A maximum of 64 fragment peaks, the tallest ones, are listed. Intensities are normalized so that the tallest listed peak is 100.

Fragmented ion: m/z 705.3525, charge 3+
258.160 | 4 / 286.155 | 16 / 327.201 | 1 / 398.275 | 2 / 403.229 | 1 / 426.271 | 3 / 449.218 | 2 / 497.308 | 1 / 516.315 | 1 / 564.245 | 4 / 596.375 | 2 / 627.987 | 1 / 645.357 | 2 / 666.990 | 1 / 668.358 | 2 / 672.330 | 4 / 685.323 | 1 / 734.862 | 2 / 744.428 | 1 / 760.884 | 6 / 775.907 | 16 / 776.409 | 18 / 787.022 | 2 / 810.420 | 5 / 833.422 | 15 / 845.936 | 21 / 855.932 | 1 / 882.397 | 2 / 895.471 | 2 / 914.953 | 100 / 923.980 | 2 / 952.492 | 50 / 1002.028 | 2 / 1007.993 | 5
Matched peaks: 775.907 -> y13^2 | 833.422 -> y14^2 +D | 914.953 -> y15^2 +Y | 1007.993 -> y16^2 +W | 672.330 -> y16^3 | 286.155 -> b2 +VW | 449.218 -> b3 +Y | 564.245 -> b4 +D | 258.160 -> a2 | 776.409 -> y13^2 isotope
Best candidate: VWYDPEGDFLEVLFEKK
Match confidence: 90%
PTMs: none | Theoretical neutral mass: 2113.0408 Da | Error: -2.4 ppm | Intensity explained: 62% | Cleavages seen: 4 of 16 | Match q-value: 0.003 | Precursor neutral mass: 2113.036 Da | Order not shown by the fragments: P5-K17

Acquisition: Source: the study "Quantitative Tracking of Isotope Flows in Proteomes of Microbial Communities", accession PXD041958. The sample: organism: acid mine drainage microbial community; material: biofilm; time: time point 0; setting: laboratory bioreactor, 40 °C, aerobic. The digestion used trypsin. MS instrument: LTQ Orbitrap Velos | fragmentation: CID.